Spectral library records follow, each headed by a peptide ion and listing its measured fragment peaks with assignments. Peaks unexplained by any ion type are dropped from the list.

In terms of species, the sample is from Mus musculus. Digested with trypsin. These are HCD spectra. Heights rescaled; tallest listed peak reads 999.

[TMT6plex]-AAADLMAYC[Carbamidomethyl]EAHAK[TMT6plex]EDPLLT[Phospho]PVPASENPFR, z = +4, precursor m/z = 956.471
102.056 (193) = immonium E
104.054 (229) = immonium M
110.072 (472) = immonium H
120.081 (290) = immonium F
133.043 (103) = immonium C(cam)
136.076 (450) = immonium Y
141.103 (208) = internal-PA-CO
169.098 (284) = internal-PA
175.120 (127) = y1
183.150 (167) = internal-PL-CO
185.093 (141) = internal-DP-CO
211.145 (107) = internal-PL
213.088 (133) = internal-DP
230.171 (689) = cleaved tag
238.119 (163) = internal-PAS-H2O
256.130 (107) = internal-PAS
419.242 (100) = y3
459.229 (185) = y8++
533.285 (140) = y4
558.311 (360) = b4
671.394 (368) = b5
673.373 (155) = internal-AK[TMT6plex]ED
697.689 (99) = b15+++
736.029 (696) = b16+++
749.359 (112) = y6
768.383 (87) = b17+++
802.436 (259) = b6
806.075 (131) = b18+++
820.398 (96) = y7
873.473 (334) = b7
900.425 (92) = y8-NH3
917.450 (999) = y8
1016.521 (99) = y9
1036.536 (123) = b8
1103.541 (331) = b16++
1113.571 (509) = y10
1196.607 (216) = y11-H3PO4
1396.651 (108) = b11
1519.835 (163) = y14-H3PO4
Chance of being right: 0.99

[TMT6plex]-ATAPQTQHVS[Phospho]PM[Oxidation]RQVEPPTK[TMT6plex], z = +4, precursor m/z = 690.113
101.072 (253) = immonium Q
102.056 (59) = immonium E
110.072 (999) = immonium H
112.088 (66) = immonium R-NH3
209.140 (48) = internal-HV-CO
226.119 (173) = internal-PQ
230.171 (739) = cleaved tag
237.135 (71) = internal-HV
273.213 (128) = a1
287.693 (51) = y3++
301.208 (171) = b1
336.219 (204) = y4++
376.276 (324) = y1
402.256 (152) = b2
445.298 (75) = a3
473.294 (887) = b3
477.326 (141) = y2
524.281 (63) = b8-NH3++
532.790 (60) = b8++
574.379 (362) = y3
665.874 (65) = y9++
670.410 (50) = a5
671.431 (531) = y4
698.404 (188) = b5
799.454 (155) = b6
927.511 (138) = b7
Chance of being right: 0.99